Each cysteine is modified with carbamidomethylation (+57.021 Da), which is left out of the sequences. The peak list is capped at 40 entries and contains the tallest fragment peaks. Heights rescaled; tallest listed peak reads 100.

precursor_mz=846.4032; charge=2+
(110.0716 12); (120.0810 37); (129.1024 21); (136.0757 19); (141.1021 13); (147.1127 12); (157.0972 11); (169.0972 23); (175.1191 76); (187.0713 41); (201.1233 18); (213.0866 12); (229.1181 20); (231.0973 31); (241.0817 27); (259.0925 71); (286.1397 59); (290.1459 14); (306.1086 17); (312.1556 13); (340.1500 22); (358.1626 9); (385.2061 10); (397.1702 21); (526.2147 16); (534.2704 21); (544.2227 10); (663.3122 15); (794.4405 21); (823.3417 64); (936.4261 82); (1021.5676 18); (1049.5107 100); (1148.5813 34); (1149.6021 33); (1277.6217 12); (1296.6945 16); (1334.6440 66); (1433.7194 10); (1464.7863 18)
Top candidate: EEVGEVLLCEMIDR
Probability: 99%
Theoretical neutral mass: 1690.7906 Da; Precursor mass error: +0.7 ppm; Intensity explained: 77%; Bond coverage: 11 of 13; Protein: SFRICE_008414 (LOC118271079, A0A2H1VAV9); Species: Spodoptera frugiperda; Order not fixed by the main ion series: M11-I12
Interpreted peaks: 129.1024: internal VG-CO, 157.0972: internal VG, 175.1191: y1, 187.0713: internal GE, 201.1233: internal EV-CO, 229.1181: internal EV, 231.0973: a2, 241.0817: b2-H2O, 259.0925: b2, 286.1397: internal EVG, 290.1459: y2, 340.1500: b3-H2O, 358.1626: b3, 385.2061: internal VGEV, 397.1702: b4-H2O, 526.2147: b5-H2O, 534.2704: y4, 544.2227: b5, 663.3122: y5, 823.3417: y6, 936.4261: y7, 1049.5107: y8, 1148.5813: y9, 1277.6217: y10, 1334.6440: y11, 1433.7194: y12

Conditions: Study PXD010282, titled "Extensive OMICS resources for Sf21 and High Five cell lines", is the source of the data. Species listed for the study: Spodoptera frugiperda and Trichoplusia ni. Conditions of this sample: strain: Sf21; material: cells; extract: tryptic peptides, high pH reversed-phase prefractionated; method: MaxQuant Andromeda peak list, HCD FTMS. For digestion, trypsin was used. Fragments with a clear isotope pattern were recalculated as singly charged ions.